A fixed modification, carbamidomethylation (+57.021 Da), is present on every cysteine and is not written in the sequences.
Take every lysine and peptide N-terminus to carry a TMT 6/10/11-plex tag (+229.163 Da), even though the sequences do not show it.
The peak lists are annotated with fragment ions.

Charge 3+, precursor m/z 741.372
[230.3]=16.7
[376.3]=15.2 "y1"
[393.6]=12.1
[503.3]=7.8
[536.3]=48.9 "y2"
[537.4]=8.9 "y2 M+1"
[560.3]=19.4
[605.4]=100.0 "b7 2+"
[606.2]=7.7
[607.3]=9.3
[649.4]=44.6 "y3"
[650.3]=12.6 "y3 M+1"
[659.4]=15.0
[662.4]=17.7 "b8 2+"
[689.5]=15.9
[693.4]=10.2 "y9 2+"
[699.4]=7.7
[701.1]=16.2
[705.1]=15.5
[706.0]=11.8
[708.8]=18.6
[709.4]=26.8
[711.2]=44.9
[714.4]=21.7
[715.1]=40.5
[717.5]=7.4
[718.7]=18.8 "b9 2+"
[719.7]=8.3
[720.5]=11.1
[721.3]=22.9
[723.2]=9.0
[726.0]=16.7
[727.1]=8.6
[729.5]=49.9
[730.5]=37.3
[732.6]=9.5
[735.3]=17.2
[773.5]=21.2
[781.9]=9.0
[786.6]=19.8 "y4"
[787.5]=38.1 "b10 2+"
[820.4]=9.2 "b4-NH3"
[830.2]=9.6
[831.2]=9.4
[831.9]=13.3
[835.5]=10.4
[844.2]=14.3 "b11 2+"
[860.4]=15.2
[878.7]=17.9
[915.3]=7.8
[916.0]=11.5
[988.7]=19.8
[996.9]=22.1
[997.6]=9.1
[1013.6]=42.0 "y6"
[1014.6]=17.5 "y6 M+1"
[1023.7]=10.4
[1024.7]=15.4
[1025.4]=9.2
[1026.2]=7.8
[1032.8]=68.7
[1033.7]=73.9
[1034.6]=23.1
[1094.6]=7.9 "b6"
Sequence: YCQRPCDNLHLCK
Estimated probability: 0.99
Runners-up: n/a
Modified residues: only the fixed ones | Intensity explained: 32% | Source protein: Zinc finger CCCH-type antiviral protein 1 (ZC3HAV1, Q7Z2W4) | Position in protein: 77-89 | Neutral mass: 2221.094 Da

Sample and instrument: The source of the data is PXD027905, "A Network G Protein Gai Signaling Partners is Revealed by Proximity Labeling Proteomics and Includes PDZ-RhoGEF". Sampled organism(s): Homo sapiens. Protease used: trypsin. Instrument: Orbitrap Fusion, CID. Low-resolution MS/MS; allow 0.5 m/z on fragment masses.